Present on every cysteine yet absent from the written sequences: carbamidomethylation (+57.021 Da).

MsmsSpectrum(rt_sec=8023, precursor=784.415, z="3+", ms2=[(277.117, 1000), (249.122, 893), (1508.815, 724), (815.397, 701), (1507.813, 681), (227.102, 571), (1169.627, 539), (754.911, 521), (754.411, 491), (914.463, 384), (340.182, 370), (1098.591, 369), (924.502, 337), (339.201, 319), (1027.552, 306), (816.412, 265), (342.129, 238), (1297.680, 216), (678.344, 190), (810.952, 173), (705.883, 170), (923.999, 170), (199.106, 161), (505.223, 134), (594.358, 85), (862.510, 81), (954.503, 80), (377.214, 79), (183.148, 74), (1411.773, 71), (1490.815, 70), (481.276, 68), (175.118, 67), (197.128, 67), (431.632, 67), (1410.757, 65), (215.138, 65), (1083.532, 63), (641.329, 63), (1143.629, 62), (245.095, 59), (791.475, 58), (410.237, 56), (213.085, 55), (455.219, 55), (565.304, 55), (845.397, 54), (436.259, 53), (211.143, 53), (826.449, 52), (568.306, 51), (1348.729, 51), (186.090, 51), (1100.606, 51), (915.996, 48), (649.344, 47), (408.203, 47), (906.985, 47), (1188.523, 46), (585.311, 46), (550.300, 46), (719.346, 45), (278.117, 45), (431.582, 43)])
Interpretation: FELDPEIPLQAALVHTAETTR (near certain, 99%)
Mods: none
Formula: C105H167N27O34
Intensity explained: 85%
Protein match: DNAH (MEDL_20936, A0A8S3REP1)
Position in protein: 2309-2329
Precursor neutral mass: 2350.223 Da
Marked peaks: 175.118: y1 | 377.214: y3 | 678.344: y6 | 815.397: y7 | 408.203: y7++ | 914.463: y8 | 1027.552: y9 | 1098.591: y10 | 1169.627: y11 | 585.311: y11++ | 1297.680: y12 | 649.344: y12++ | 1410.757: y13 | 705.883: y13++ | 1507.813: y14 | 754.411: y14++ | 810.952: y15++ | 923.999: y17++ | 277.117: b2 | 505.223: b4 | 249.122: a2 | 183.148: int IP-CO | 199.106: int PE-CO | 211.143: int IP | 213.085: int DP | 227.102: int PE | 339.201: int PLQ | 340.182: int PEI | 342.129: int DPE | 410.237: int PLQA | 481.276: int PLQAA | 594.358: int PLQAAL | 754.911: y14++ 13C | 924.502: y17++ 13C | 1508.815: y14 13C

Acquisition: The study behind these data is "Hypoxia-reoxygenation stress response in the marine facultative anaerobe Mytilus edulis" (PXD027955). Sample species: Mytilus edulis. Conditions of this sample: material: digestive gland mitochondria; extract: phosphoprotein enrichment; treatment: hypoxia-reoxygenation (10 min anoxia, 15 min reoxygenation). The proteins were cleaved with trypsin. The mass spectrometer used for acquisition was Q Exactive.